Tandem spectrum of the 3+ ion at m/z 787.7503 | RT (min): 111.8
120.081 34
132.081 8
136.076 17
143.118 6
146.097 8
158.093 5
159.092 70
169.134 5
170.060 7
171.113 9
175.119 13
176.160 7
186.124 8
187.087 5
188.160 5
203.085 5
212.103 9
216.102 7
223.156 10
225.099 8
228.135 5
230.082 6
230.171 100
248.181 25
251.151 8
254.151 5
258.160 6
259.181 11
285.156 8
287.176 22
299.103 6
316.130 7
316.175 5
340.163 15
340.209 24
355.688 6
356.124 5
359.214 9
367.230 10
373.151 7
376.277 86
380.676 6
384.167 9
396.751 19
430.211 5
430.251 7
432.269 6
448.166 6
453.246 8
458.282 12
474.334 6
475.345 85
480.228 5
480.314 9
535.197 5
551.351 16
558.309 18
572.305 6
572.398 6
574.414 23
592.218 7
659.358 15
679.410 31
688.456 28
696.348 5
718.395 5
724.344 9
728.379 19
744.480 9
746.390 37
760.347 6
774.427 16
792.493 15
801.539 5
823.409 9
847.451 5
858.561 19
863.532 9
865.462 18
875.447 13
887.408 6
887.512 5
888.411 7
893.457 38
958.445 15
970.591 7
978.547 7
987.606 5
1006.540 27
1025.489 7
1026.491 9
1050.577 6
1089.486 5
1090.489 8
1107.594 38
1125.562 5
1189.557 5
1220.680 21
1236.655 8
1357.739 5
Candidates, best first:
  YM[+15.9949]HSGPVVAMVWEGLNVVK[+229.1629] (confidence 0.95)
  YMH[+15.9949]SGPVVAMVWEGLNVVK[+229.1629] (confidence 0.05)
Same sequence; the site is what is uncertain.
Mods: oxidation on M2 and a TMT 6/10/11-plex tag on K19
Molecular formula: C105[13C]4H170N25[15N]O28S2
Bond coverage: 13 of 18
Observed mass: 2360.229 Da
Residues whose order the peaks leave open: Y1-H3, P6-V8, V11-W12
Annotation for the leading candidate:
376.28 y1
475.35 y2
574.41 y3
688.46 y4
801.54 y5
858.56 y6
987.61 y7
448.17 b3
535.20 b4
592.22 b5
887.41 b8
958.45 b9
1089.49 b10
384.17 b3-CH4SO
724.34 b7-CH4SO
823.41 b8-CH4SO
1025.49 b10-CH4SO
254.15 internal-GPV
285.16 internal-GLN
373.15 internal-WEG
136.08 immonium Y
159.09 immonium W
230.17 tag ion

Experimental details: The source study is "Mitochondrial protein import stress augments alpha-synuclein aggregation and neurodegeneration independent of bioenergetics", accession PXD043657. Taxonomy: Mus musculus. Conditions of this sample: material: spinal cord, Triton X-100 insoluble fraction; extract: 0.5% Triton X-100 insoluble fraction. Digestion enzyme: trypsin. Instrument for these spectra: Orbitrap Fusion Lumos.